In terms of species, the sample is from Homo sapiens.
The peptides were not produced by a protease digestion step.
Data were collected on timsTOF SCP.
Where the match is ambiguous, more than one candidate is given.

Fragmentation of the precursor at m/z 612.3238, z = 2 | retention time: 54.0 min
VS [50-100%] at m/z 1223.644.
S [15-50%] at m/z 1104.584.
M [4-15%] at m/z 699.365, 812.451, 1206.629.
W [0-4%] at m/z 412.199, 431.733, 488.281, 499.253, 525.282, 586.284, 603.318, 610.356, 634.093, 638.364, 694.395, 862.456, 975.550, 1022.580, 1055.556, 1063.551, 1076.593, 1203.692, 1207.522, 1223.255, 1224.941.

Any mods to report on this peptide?
Modifications to report: none.

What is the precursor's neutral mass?
Computed: 1222.633 Da. Method: (m/z − 1.00728) × 2.

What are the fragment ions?
412.199,b4
431.733,b8^2+
488.281,b9^2+
499.253,y4
525.282,b5
586.284,y5
603.318,precursor-H2O^2+
638.364,b6
699.365,y6
812.451,y7
862.456,b8
975.550,b9
1055.556,y9
1076.593,a10
1104.584,b10
1223.644,precursor

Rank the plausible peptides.
PAGWILSHLET - very high